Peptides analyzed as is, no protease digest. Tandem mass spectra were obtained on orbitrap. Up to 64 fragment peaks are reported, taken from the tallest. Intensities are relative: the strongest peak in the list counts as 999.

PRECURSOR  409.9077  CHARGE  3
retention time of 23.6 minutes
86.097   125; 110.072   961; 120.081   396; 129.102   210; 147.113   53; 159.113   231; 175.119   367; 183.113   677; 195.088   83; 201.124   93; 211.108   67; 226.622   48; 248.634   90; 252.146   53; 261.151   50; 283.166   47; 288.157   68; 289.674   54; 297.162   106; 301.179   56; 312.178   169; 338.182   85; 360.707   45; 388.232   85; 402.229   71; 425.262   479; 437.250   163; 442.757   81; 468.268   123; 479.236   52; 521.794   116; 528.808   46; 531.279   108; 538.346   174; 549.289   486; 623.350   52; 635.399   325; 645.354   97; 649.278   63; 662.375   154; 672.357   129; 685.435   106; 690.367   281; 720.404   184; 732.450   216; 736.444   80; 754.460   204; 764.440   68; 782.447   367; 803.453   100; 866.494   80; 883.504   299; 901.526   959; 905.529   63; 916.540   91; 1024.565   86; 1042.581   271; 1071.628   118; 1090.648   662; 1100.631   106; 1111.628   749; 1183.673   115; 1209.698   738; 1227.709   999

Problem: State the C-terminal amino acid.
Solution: Arginine [R].

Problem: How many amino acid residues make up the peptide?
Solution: Length: 10 residues.

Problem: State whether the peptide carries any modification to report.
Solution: No.

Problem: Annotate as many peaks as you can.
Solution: 86.097 = imm. L/I, 110.072 = imm. H, 175.119 = y1, 248.634 = b4^2, 288.157 = b5-H2O^2, 297.162 = b5^2, 312.178 = y2, 402.229 = b7^2, 425.262 = y3, 479.236 = b4-NH3, 538.346 = y4, 635.399 = y5, 662.375 = a6, 672.357 = b6-H2O, 690.367 = b6, 732.450 = y6, 803.453 = b7, 916.540 = b8, 1090.648 = y9, 1227.709 = p

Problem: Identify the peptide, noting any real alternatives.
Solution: HTRTPPIIHR
Assignment confidence: confident, 99%
Probable second peptide in the scan: SVHGKPSVVYR (3+), giving 338.182 = y2, 437.250 = y3, 623.350 = y5, 720.404 = y6, 1042.581 = y9